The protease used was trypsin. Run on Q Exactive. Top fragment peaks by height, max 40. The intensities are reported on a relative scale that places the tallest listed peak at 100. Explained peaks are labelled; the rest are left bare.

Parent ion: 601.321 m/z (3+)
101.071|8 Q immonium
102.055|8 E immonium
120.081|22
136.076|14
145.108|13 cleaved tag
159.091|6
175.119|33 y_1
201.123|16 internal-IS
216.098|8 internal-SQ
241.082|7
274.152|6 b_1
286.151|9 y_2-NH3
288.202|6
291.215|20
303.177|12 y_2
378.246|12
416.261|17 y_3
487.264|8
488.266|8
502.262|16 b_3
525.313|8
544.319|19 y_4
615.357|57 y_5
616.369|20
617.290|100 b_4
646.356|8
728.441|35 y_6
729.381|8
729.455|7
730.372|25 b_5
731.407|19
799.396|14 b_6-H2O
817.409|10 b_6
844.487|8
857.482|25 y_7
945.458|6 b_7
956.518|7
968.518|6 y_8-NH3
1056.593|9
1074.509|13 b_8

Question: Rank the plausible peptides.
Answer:
  [iTRAQ4plex]-ELDDISQEIAQLQR: 0.90

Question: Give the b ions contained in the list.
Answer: b1, b3, b4, b5, b6, b7 and b8.

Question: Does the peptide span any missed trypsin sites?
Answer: No site was missed.

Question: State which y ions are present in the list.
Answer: y1, y2, y3, y4, y5, y6 and y7.

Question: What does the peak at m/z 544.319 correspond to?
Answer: The ion observed at m/z 544.319 is y_4. It represents the last 4 residues (QLQR), charge 1+.